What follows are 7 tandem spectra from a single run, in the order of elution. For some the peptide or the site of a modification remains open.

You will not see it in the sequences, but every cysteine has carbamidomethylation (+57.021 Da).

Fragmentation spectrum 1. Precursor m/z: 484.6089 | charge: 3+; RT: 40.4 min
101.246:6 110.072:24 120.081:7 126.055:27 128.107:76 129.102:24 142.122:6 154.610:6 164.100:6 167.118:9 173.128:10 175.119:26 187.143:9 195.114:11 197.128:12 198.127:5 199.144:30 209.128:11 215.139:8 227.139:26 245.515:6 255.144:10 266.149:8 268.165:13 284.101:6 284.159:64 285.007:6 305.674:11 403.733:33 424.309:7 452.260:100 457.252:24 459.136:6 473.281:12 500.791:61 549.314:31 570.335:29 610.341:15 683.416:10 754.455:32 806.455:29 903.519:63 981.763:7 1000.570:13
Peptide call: [+42.0106]-LAGAPPPPVHAINR
Probability correct: 0.85
Fragment assignments:
101.246 6 unknown
110.072 24 imm H
120.081 7 unknown
126.055 27 unknown
128.107 76 a1
129.102 24 unknown
142.122 6 unknown
154.610 6 unknown
164.100 6 unknown
167.118 9 internal-PP-28
173.128 10 unknown
175.119 26 y1
187.143 9 unknown
195.114 11 internal-PP
197.128 12 internal-PV
198.127 5 unknown
199.144 30 a2
209.128 11 b2-18
215.139 8 unknown
227.139 26 b2
245.515 6 unknown
255.144 10 unknown
266.149 8 b3-18
268.165 13 unknown
284.101 6 unknown
284.159 64 b3
285.007 6 unknown
305.674 11 y5^2
403.733 33 y7^2
424.309 7 unknown
452.260 100 y8^2
457.252 24 unknown
459.136 6 unknown
473.281 12 y4
500.791 61 y9^2
549.314 31 unknown
570.335 29 unknown
610.341 15 y5
683.416 10 unknown
754.455 32 unknown
806.455 29 y7
903.519 63 y8
981.763 7 unknown
1000.570 13 y9

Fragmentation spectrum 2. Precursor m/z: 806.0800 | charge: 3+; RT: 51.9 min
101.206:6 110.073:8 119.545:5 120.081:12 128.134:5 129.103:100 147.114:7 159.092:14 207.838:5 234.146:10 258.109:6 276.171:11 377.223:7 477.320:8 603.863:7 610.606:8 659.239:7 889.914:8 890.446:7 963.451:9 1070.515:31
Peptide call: FKTLFVAGERCDVETLEWSK at M+1
Probability correct: 0.90
Fragment assignments:
101.206 6 unknown
110.073 8 unknown
119.545 5 unknown
120.081 12 imm F
128.134 5 unknown
129.103 100 y1-18
147.114 7 y1
159.092 14 imm W
207.838 5 unknown
234.146 10 y2
258.109 6 internal-AGE
276.171 11 b2
377.223 7 b3
477.320 8 unknown
603.863 7 unknown
610.606 8 unknown
659.239 7 unknown
889.914 8 y15^2
890.446 7 unknown
963.451 9 y16^2
1070.515 31 y18^2

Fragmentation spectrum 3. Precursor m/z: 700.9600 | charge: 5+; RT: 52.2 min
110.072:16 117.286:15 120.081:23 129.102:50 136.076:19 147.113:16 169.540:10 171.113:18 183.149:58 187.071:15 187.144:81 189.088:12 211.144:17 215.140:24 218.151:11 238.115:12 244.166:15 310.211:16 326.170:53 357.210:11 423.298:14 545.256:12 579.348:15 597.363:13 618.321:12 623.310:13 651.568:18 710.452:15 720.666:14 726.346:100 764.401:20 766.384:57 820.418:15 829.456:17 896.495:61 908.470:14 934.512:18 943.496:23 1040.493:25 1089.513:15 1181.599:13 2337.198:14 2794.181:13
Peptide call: IPIVSSLADPLDTPPDSKEGIVVESNHDSHMAK at M+2
Probability correct: 0.85
Fragment assignments:
110.072 16 imm H
117.286 15 unknown
120.081 23 unknown
129.102 50 y1-18
136.076 19 unknown
147.113 16 y1
169.540 10 unknown
171.113 18 unknown
183.149 58 a2
187.071 15 unknown
187.144 81 unknown
189.088 12 unknown
211.144 17 b2
215.140 24 unknown
218.151 11 y2
238.115 12 unknown
244.166 15 unknown
310.211 16 internal-PIV
326.170 53 internal-DPL
357.210 11 unknown
423.298 14 b4
545.256 12 unknown
579.348 15 b6-18
597.363 13 b6
618.321 12 unknown
623.310 13 y17^3
651.568 18 unknown
710.452 15 b7
720.666 14 unknown
726.346 100 y20^3
764.401 20 unknown
766.384 57 unknown
820.418 15 unknown
829.456 17 unknown
896.495 61 b9
908.470 14 unknown
934.512 18 unknown
943.496 23 unknown
1040.493 25 y19^2
1089.513 15 unknown
1181.599 13 unknown
2337.198 14 unknown
2794.181 13 unknown

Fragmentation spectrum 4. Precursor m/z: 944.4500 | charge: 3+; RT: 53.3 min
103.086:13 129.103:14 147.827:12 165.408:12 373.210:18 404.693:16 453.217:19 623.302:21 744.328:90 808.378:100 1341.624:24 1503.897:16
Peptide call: [+26.0157]-CLHSVGQPLTGQGEPVSQWPCNPEK
Probability correct: 0.35
Fragment assignments:
103.086 13 unknown
129.103 14 y1-18
147.827 12 unknown
165.408 12 unknown
373.210 18 y3
404.693 16 b7^2
453.217 19 b8^2
623.302 21 b5
744.328 90 y6
808.378 100 b7
1341.624 24 y11
1503.897 16 unknown

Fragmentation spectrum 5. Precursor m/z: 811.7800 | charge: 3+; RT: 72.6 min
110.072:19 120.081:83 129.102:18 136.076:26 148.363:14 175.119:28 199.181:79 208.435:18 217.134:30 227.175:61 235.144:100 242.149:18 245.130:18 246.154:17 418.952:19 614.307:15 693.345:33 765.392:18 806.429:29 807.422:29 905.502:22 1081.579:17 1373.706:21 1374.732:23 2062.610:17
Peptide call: LLAPFLQQFPN[+0.9840]GSLVLFYHAR at M+1
Probability correct: 0.85
Fragment assignments:
110.072 19 imm H
120.081 83 imm F
129.102 18 unknown
136.076 26 imm Y
148.363 14 unknown
175.119 28 y1
199.181 79 a2
208.435 18 unknown
217.134 30 internal-PF-28
227.175 61 b2
235.144 100 unknown
242.149 18 internal-LQ
245.130 18 internal-PF
246.154 17 y2
418.952 19 unknown
614.307 15 unknown
693.345 33 y5
765.392 18 unknown
806.429 29 y6
807.422 29 unknown
905.502 22 y7
1081.579 17 unknown
1373.706 21 unknown
1374.732 23 unknown
2062.610 17 unknown

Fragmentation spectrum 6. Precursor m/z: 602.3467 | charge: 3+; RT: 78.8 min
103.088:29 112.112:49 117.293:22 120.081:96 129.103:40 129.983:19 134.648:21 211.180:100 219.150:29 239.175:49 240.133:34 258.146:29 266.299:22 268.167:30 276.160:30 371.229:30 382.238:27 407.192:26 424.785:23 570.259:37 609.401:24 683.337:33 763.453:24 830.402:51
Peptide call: [+26.0157]-VLEKLPGLVFLYMEK
Probability correct: 0.85
Fragment assignments:
103.088 29 unknown
112.112 49 unknown
117.293 22 unknown
120.081 96 imm F
129.103 40 y1-18
129.983 19 unknown
134.648 21 unknown
211.180 100 a2
219.150 29 unknown
239.175 49 b2
240.133 34 unknown
258.146 29 y2-18
266.299 22 unknown
268.167 30 internal-LPG
276.160 30 y2
371.229 30 internal-LEK
382.238 27 b7^2
407.192 26 y3
424.785 23 unknown
570.259 37 y4
609.401 24 b5
683.337 33 y5
763.453 24 unknown
830.402 51 y6

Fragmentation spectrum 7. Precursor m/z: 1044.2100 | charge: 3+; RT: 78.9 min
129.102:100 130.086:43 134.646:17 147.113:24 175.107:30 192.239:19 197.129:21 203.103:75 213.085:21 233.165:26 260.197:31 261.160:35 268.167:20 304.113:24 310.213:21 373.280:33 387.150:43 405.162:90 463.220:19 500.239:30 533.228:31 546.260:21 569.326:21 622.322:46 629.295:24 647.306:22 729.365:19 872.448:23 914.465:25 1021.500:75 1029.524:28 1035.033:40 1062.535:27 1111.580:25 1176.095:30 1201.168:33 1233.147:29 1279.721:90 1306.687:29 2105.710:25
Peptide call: TTSDLFLEVTSATSLQ[+0.9840]ICKDVM[+15.9949]DALILK at M+1
Probability correct: 0.60
Alternative assignments: TTSDLFLEVTSATSLQICKDVM[+15.9949]DALILK at M+2, 0.30
Fragment assignments (top candidate):
129.102 100 y1-18
130.086 43 y1-17
134.646 17 unknown
147.113 24 y1
175.107 30 a2
192.239 19 unknown
197.129 21 unknown
203.103 75 b2
213.085 21 unknown
233.165 26 unknown
260.197 31 y2
261.160 35 unknown
268.167 20 unknown
304.113 24 internal-TSD
310.213 21 unknown
373.280 33 y3
387.150 43 b4-18
405.162 90 b4
463.220 19 internal-SDLF
500.239 30 b5-18
533.228 31 unknown
546.260 21 unknown
569.326 21 unknown
622.322 46 unknown
629.295 24 unknown
647.306 22 b6-18
729.365 19 unknown
872.448 23 unknown
914.465 25 unknown
1021.500 75 unknown
1029.524 28 unknown
1035.033 40 unknown
1062.535 27 y19^2
1111.580 25 unknown
1176.095 30 unknown
1201.168 33 unknown
1233.147 29 y22^2
1279.721 90 unknown
1306.687 29 y23^2
2105.710 25 unknown

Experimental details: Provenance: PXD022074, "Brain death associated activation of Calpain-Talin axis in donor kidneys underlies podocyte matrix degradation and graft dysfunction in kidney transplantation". The material is from Homo sapiens. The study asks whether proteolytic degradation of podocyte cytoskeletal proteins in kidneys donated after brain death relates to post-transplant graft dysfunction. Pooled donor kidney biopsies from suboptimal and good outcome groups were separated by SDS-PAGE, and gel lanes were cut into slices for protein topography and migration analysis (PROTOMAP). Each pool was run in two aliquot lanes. Sample details: run type: fraction series; material: kidney cortex biopsy, pooled; fraction: gel slice 11. Protease for the digest: trypsin. The peptides were measured on Q Exactive HF.